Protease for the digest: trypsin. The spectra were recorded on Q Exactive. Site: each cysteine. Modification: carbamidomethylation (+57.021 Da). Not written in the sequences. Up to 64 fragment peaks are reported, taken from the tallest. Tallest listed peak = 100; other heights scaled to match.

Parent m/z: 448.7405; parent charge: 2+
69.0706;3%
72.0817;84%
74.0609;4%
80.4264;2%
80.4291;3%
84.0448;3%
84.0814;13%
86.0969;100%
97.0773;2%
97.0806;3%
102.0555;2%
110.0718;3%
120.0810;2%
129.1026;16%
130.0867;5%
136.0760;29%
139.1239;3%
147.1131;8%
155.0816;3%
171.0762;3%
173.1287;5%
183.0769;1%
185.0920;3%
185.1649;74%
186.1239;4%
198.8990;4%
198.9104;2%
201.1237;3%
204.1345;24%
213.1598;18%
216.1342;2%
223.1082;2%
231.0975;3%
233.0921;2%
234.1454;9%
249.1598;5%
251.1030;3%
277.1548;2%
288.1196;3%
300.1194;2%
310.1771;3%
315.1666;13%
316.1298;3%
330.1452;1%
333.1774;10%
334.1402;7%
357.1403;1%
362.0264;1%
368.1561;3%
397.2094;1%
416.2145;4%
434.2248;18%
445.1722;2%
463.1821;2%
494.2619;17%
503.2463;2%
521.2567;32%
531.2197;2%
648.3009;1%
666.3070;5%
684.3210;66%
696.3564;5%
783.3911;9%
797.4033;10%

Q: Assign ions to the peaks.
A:
- immonium L/I, 86.10
- immonium V, 72.08
- a2, 185.16
- y6, 684.32
- y5, 521.26
- immonium Y, 136.08
- y2, 204.13
- b2, 213.16
- y4, 434.22
- y1-H2O, 129.10
- immonium K-NH3, 84.08
- y3-H2O, 315.17
- y7, 797.40
- y3, 333.18
- y1, 147.11
- y1-NH3, 130.09
- y6-H2O, 666.31
- int(LY-CO), 249.16
- y2-H2O, 186.12
- y4-H2O, 416.21
- immonium T, 74.06
- int(YS), 251.10
- int(TE), 231.10
- int(TEG), 288.12
- immonium E-H2O, 84.04
- immonium E, 102.06
- int(LY), 277.15
- int(YS-H2O), 233.09
- int(YS-CO), 223.11
- y5-H2O, 503.25

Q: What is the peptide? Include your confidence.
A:
* VLYSTEGK (confidence 99%)

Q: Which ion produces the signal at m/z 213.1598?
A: Identity of m/z 213.1598: b2 - the first 2 residues (VL), charge 1+.

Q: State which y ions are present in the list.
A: y1, y2, y3, y4, y5, y6 and y7.

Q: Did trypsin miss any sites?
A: Missed sites: 0.

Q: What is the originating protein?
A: Pyridine nucleotide-disulfide oxidoreductase (FUT82_17000, A0A0B7GSM5, Treponema phagedenis), residues 374 to 381.